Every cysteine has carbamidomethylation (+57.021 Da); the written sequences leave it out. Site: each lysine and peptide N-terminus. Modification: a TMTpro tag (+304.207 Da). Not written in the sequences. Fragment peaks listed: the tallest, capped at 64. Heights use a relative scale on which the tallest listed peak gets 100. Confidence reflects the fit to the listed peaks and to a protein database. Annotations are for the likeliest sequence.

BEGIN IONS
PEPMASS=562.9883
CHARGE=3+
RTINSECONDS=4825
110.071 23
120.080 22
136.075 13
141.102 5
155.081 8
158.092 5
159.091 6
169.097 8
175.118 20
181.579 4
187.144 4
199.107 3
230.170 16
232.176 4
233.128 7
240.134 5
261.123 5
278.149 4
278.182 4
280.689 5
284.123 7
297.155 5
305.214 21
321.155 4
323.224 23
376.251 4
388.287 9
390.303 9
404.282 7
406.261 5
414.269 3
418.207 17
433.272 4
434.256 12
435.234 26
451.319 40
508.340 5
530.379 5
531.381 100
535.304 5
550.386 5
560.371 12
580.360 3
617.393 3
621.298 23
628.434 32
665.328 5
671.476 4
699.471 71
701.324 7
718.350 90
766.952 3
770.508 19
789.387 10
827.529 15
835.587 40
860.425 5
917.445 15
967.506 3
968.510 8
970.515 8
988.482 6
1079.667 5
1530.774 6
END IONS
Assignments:
175.118 y1+ +R
435.234 y3+ +PY
621.298 y5+ +GE
718.350 y6+ +P
789.387 y7+ +A
860.425 y8+ +A
917.445 y9+ +G
988.482 y10+ +A
531.381 b2+ +LL
628.434 b3+ +P
699.471 b4+ +A
770.508 b5+ +A
827.529 b6+ +G
158.092 y1-NH3+
321.155 y2-NH3+
418.207 y3-NH3+
701.324 y6-NH3+
390.303 a1+
671.476 a4+
141.102 int. PA-CO
155.081 int. PG
169.097 int. PA
233.128 int. PY-CO
240.134 int. PAA
261.123 int. PY
284.123 int. PGE
297.155 int. PAAG
136.075 imm Y
305.214 intact tag
Possible sequences:
1) LLPAAGAAPGEPYR (prob. 0.99)
Mods: only the fixed ones
Formula: C71[13C]7H124N18[15N]2O21
Calculated mass: 1685.9425 Da
Precursor error: +0.3 ppm
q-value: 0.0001
From protein: Nibrin (Nbn, Q9R207)
Organism: Mus musculus
Order taken from the database: L1-L2, G10-E11, P12-Y13

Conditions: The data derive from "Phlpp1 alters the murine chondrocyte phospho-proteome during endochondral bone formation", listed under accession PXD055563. The sample under study is from Mus musculus. Sample conditions: material: chondrocytes; extract: total protein (unenriched); fraction: 11. The sample was digested using trypsin. Data were collected on Orbitrap Fusion Lumos.